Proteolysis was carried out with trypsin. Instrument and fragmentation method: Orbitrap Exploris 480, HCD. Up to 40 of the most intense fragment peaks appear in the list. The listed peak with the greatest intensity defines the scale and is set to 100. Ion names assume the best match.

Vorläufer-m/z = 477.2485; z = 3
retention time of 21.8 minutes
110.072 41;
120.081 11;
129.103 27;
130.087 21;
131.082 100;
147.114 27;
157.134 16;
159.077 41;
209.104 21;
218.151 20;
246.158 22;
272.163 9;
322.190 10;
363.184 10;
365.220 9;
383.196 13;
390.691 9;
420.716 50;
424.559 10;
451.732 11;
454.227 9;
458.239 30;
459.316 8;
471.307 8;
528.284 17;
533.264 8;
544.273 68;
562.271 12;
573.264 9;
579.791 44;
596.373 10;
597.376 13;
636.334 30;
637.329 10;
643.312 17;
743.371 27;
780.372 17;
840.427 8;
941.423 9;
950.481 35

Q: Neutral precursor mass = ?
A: It comes to 1428.724 Da, via (m/z − 1.00728) × 3.

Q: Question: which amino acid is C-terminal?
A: Lysine (K).

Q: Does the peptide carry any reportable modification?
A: The answer is no.

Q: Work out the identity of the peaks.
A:
  147.114 y1
  218.151 y2
  365.220 y3
  528.284 y4
  643.312 y5
  780.372 y6
  390.691 y6++
  950.481 y8
  544.273 y9++
  579.791 y10++
  636.334 y11++
  424.559 y11+++
  159.077 b2
  272.163 b3
  451.732 b9++
  533.264 b10++
  129.103 y1-H2O
  130.087 y1-NH3
  131.082 a2
  209.104 int(AH)
  322.190 int(LAH)
  110.072 immonium H
  120.081 immonium F

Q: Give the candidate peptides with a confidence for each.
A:
  SALAHGIHDYFAK, probability 0.99
Probably mixed in: LPGLDPDAR [z=2] - y2 246.158, y4 458.239, y5 573.264, y7 743.371, y8 840.427